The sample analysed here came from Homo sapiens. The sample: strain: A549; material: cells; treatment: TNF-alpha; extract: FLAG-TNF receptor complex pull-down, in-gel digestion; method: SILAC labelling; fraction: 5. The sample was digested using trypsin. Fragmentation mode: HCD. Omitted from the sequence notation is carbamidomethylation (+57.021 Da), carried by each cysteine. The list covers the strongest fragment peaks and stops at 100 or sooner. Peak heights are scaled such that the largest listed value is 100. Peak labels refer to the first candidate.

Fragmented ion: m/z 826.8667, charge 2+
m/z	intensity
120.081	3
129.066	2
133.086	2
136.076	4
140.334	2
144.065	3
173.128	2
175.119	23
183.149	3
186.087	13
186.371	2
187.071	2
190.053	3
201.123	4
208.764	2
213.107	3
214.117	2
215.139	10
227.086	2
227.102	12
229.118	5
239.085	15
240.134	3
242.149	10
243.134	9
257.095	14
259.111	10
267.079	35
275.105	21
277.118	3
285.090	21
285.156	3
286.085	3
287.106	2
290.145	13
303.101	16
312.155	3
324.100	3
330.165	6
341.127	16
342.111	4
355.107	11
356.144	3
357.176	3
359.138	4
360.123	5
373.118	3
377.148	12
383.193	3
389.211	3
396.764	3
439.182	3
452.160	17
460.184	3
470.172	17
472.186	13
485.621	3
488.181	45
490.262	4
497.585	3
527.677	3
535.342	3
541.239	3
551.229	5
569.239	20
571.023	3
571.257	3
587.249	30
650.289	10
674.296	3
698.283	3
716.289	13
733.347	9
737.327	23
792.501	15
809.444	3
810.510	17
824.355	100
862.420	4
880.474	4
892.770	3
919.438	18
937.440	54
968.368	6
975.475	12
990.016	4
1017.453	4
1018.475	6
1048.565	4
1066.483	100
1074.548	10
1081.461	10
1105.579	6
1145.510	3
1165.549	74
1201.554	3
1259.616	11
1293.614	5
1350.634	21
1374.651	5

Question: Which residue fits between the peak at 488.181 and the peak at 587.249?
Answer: Peak-to-peak difference 99.068; matches valine (V), residue mass 99.068.

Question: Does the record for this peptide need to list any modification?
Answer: Yes. The peptide carries the following: acetylation on the N-terminus.

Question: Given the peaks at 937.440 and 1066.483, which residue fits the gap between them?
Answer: The gap is 129.043, which matches glutamate (E), residue mass 129.043.

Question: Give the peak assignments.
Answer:
175.119: y1 +R
290.145: y2 +D
389.211: y3 +V
490.262: y4 +T
650.289: y5 +C
737.327: y6 +S
824.355: y7 +S
937.440: y8 +I
1066.483: y9 +E
1165.549: y10 +V
1293.614: y11 +Q
1350.634: y12 +G
303.101: b2 +[+42.0106]-EM
360.123: b3 +G
488.181: b4 +Q
587.249: b5 +V
716.289: b6 +E
919.438: y8-H2O
285.090: b2-H2O
342.111: b3-H2O
470.172: b4-H2O
569.239: b5-H2O
698.283: b6-H2O
144.065: a1
275.105: a2
460.184: a4
173.128: int(IS-CO)
186.087: int(GQ)
201.123: int(IS)
215.139: int(EI-CO)
229.118: int(VE)
243.134: int(EI)
285.156: int(GQV)
312.155: int(EIS-H2O)
330.165: int(EIS)
357.176: int(QVE)

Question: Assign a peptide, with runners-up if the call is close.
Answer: [+42.0106]-EMGQVEISSCTVDR (confidence 99%)